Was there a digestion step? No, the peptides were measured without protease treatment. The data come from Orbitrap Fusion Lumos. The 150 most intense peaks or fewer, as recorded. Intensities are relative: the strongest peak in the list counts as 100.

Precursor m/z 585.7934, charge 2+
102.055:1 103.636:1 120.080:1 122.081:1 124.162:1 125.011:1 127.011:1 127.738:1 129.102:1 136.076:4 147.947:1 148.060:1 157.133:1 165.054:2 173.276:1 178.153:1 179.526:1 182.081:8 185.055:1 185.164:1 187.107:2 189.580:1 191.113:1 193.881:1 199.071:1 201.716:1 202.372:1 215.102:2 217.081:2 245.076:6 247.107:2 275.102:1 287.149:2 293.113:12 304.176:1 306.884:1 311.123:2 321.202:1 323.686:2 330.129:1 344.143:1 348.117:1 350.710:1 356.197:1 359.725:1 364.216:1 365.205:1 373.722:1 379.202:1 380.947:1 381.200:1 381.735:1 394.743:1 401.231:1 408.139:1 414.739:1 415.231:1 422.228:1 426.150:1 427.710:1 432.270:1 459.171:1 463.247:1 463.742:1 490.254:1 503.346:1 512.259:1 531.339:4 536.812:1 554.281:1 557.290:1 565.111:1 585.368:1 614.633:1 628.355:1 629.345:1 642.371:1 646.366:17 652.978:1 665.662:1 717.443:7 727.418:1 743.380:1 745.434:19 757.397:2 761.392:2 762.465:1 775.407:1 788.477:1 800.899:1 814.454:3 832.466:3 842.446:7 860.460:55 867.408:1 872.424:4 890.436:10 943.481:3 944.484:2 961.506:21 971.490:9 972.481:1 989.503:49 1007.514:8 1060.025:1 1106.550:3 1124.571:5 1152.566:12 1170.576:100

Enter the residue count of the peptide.
Its length is 9 residues.

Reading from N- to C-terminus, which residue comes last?
Tyrosine, written Y.

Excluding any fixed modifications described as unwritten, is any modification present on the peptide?
No, none.

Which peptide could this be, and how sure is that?
FRKVDVDEY, 0.99

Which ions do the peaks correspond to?
1170.576 -> precursor, 860.460 -> b7, 989.503 -> b8, 961.506 -> a8, 745.434 -> b6, 646.366 -> b5, 293.113 -> y2-H2O, 971.490 -> b8-H2O, 182.081 -> y1, 842.446 -> b7-H2O, 717.443 -> a6, 245.076 -> internal DE, 136.076 -> Y immonium, 531.339 -> b4, 832.466 -> a7, 217.081 -> internal DE-CO, 215.102 -> internal VD, 323.686 -> b5²⁺, 187.107 -> internal VD-CO, 311.123 -> y2, 287.149 -> b2-NH3, 426.150 -> y3, 120.080 -> F immonium, 459.171 -> internal DVDE, 408.139 -> y3-H2O, 330.129 -> internal DVD, 102.055 -> E immonium, 867.408 -> y7, 304.176 -> b2, 628.355 -> b5-H2O, 432.270 -> b3, 972.481 -> b8-NH3, 727.418 -> b6-H2O, 629.345 -> b5-NH3, 512.259 -> y8²⁺, 503.346 -> a4, 364.216 -> b6-H2O²⁺, 344.143 -> internal VDE

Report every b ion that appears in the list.
b2, b3, b4, b5, b6, b7 and b8.